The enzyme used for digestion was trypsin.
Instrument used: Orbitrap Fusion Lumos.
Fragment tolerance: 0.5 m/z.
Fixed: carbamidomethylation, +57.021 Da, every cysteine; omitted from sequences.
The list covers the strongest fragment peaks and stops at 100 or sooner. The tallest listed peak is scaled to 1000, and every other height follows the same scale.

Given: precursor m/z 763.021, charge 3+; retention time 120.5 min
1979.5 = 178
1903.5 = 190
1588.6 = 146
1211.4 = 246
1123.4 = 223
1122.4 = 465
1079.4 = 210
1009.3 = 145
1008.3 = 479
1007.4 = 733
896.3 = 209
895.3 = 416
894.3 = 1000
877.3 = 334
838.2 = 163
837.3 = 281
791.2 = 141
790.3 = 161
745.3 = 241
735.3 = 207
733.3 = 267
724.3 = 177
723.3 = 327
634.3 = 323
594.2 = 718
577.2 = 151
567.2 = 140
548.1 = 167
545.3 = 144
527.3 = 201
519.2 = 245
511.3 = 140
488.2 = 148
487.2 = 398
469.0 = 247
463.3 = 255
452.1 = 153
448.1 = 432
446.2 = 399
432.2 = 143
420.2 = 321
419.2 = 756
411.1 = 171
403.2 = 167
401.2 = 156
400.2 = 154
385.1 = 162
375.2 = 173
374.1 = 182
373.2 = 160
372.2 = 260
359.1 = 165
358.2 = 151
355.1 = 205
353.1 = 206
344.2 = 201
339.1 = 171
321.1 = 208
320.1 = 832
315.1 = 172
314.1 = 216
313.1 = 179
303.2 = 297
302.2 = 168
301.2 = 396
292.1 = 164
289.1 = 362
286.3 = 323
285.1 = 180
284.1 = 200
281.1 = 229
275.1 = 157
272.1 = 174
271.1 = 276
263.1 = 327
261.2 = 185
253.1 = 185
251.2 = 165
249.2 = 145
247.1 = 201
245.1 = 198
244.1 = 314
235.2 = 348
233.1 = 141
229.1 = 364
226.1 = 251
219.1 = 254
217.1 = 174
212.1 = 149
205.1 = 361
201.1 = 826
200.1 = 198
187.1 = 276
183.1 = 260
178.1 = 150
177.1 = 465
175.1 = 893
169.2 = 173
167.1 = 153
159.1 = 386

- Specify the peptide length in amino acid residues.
  It has 20 residues.

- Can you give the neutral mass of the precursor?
  That works out to 2286.041 Da: (m/z − 1.00728) × 3.

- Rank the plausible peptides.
  DAKGDFVGFDIDLGNEMCKR (99%)

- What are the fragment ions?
  159.1 (a_2); 175.1 (y_1); 187.1 (b_2); 244.1 (b_5 2+); 303.2 (y_2); 344.2 (a_4); 355.1 (b_4-NH3); 372.2 (b_4); 419.2 (y_6 2+); 446.2 (y_3-NH3); 448.1 (y_7 2+); 463.3 (y_3); 487.2 (b_5); 488.2 (b_5 isotope); 519.2 (y_13 3+); 577.2 (y_4-NH3); 594.2 (y_4); 634.3 (b_6); 723.3 (y_5); 724.3 (y_5 isotope); 733.3 (b_7); 790.3 (b_8); 837.3 (y_6); 838.2 (y_6 isotope); 894.3 (y_7); 895.3 (y_7 isotope); 1007.4 (y_8); 1008.3 (y_8 isotope); 1122.4 (y_9); 1123.4 (y_9 isotope)

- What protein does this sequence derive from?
  Lysine/arginine/ornithine-binding periplasmic protein (argT, P09551), residues 43 to 62.

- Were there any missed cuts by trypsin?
  2 skipped, after K3 and K19.